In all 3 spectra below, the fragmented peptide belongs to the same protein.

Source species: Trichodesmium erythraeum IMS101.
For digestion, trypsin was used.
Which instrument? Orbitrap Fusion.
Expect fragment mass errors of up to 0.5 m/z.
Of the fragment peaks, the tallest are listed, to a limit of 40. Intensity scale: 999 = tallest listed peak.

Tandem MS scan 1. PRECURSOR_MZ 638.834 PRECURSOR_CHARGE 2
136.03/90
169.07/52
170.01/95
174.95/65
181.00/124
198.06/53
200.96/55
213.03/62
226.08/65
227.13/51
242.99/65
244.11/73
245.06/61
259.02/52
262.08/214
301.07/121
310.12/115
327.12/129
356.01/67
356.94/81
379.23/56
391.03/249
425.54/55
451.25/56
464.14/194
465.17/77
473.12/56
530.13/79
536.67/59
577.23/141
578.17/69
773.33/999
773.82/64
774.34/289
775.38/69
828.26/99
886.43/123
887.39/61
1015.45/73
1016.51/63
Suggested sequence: NM(+15.99)EIPVIYGPK
Conf.: 99%
Explained peaks:
136.03: Y immonium
226.08: y2-H2O
244.11: y2
262.08: b2
301.07: y3
391.03: b3
464.14: y4
465.17: y4 13C
577.23: y5
578.17: y5 13C
773.33: y7
886.43: y8
887.39: y8 13C

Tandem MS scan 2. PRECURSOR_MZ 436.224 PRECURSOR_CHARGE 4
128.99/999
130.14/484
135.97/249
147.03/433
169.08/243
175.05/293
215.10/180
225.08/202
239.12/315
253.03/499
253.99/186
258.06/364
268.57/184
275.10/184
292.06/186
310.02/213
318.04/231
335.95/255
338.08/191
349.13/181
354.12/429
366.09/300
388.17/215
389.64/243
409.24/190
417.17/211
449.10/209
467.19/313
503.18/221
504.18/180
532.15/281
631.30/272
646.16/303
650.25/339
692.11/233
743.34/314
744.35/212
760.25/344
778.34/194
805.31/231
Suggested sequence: IDHTPVDGEKFDLQK
Conf.: 99%
Explained peaks:
128.99: y1-H2O
147.03: y1
258.06: y2-NH3
275.10: y2
338.08: a3
366.09: b3
388.17: y3
389.64: b7 2+ or y6 2+
409.24: b8-H2O 2+
449.10: b4-H2O
467.19: b4
503.18: y4
650.25: y5
778.34: y6 or b7

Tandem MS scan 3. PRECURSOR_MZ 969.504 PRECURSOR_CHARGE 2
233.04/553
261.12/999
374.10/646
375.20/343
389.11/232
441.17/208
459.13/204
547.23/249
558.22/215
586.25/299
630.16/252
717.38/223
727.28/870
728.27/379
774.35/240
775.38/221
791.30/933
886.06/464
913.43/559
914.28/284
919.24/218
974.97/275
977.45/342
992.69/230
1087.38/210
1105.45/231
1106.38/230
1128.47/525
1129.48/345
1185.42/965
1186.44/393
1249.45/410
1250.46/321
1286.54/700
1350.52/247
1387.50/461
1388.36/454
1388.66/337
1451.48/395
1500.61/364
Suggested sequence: LFILTTGSQGEPM(+15.99)SALTR
Conf.: 99%
Explained peaks:
233.04: a2
261.12: b2
374.10: b3
389.11: y3
459.13: a4
547.23: y5
717.38: y14-H2O 2+
791.30: y7
913.43: y17 2+
977.45: y9
1087.38: y10-H2O
1105.45: y10
1249.45: y12
1250.46: y12 13C
1350.52: y13
1451.48: y14

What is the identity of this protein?
Ribonuclease J (rnj, Q118P1).

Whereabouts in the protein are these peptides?
NMEIPVIYGPK (90-100), IDHTPVDGEKFDLQK (170-184), LFILTTGSQGEPMSALTR (297-314).

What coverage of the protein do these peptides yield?
The peptides cover 44 of the 596 residues, i.e. 7%.